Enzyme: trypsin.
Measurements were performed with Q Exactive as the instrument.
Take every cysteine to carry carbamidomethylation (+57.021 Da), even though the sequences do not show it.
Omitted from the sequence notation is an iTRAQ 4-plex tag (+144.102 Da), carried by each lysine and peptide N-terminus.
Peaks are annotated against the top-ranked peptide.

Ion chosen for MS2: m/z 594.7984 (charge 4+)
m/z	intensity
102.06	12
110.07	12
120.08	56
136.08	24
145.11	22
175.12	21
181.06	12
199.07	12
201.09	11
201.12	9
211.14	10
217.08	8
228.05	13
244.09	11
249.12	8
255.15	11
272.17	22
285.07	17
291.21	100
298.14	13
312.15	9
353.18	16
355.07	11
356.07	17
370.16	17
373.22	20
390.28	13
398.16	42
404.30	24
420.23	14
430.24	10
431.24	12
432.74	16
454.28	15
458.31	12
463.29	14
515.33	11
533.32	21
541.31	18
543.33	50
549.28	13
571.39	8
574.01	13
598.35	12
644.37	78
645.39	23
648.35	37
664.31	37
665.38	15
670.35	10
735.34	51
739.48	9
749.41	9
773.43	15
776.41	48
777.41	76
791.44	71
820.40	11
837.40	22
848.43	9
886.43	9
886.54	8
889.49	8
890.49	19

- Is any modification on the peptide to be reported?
  No reportable modification.

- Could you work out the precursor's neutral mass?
  The calculation (m/z − 1.00728) × 4 returns 2375.164 Da.

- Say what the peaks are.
  imm. E 102.06, imm. F 120.08, imm. Y 136.08, tag ion 145.11, y1 291.21, y2 454.28, y3 541.31, b4 549.28, b5 664.31, y4 670.35, b6 735.34, b7 848.43, y6 886.43

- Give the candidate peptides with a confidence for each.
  {"AAFDDAIAELDTLSEESYK": "secure"}

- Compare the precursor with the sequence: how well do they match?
  From the calculated m/z, 594.7979, an error of +0.9 ppm follows.

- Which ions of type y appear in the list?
  y1, y2, y3, y4 and y6.

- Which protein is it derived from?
  14-3-3 protein epsilon (Ywhae, P62259), residues 197 to 215.

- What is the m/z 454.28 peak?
  mz=454.28; ion=y2; description=the last 2 residues (YK), charge 1+